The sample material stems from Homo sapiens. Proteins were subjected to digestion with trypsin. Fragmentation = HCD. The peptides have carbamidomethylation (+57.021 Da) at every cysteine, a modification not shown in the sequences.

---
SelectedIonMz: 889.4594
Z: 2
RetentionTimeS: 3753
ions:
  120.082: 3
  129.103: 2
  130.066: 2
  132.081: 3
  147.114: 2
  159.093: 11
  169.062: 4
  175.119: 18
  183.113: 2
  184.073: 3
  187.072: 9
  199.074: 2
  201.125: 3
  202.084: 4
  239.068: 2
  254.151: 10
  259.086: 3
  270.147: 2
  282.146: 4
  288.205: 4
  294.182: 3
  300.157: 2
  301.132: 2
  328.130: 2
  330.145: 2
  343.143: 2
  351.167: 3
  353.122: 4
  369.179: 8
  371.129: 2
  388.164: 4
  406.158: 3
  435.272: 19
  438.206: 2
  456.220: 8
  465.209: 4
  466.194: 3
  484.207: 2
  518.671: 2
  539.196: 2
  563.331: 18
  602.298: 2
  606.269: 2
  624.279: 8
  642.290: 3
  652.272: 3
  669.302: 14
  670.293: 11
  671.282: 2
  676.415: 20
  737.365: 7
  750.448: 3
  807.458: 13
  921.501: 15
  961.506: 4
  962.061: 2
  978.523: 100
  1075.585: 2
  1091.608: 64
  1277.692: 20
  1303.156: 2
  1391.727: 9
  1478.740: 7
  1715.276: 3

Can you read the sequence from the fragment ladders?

The 2+ precursor at m/z 889.4594 corresponds to a neutral mass of 1776.904 Da.

The y series is read from the C-terminus and starts from water plus a proton (19.018):
y1 175.119: +156.101 = R
y2 288.205: +113.086 = L/I
y3 435.272: +147.067 = F
y4 563.331: +128.059 = Q
y5 676.415: +113.084 = L/I
y6 807.458: +131.043 = M
y7 921.501: +114.043 = N
y8 978.523: +57.022 = G
y9 1091.608: +113.085 = L/I
y10 1277.692: +186.084 = W
y11 1391.727: +114.035 = N
Spacing between the final y ion and MH+: 386.18 = an unassigned stretch

Series: b; read from: N-terminus; start: a proton (1.007):
b(n) 187.072: +186.065 = possibly W, or A + D, or E + G (order not shown)
b(n) 300.157: +113.085 = L/I

b 300.157 plus y 1391.727 differs from the neutral mass plus two protons by 87.03 = S

These singly charged ions give only part of the sequence: (186.065 Da)LSNWLGNMLQFLR. L is written for L/I.

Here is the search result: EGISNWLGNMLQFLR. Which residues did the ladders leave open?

186.065 = EG (calculated 186.064)
Whole peptide: calculated 1776.898 Da, measured 1776.904.

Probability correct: 0.99
Fragment matches:
978.523: y8
1091.608: y9
676.415: y5
1277.692: y10
435.272: y3
175.119: y1
563.331: y4
921.501: y7
669.302: b6-H2O
807.458: y6
159.093: imm(W)
670.293: b6-NH3
1391.727: y11
187.072: b2
369.179: b4-H2O
282.146: b3-H2O
288.205: y2
388.164: int(SNW)
202.084: int(SN)
961.506: y8-NH3
169.062: b2-H2O
120.082: imm(F)
201.125: int(IS)
184.073: int(SN-H2O)
301.132: int(NW)
484.207: b5-NH3
183.113: int(IS-H2O)
300.157: b3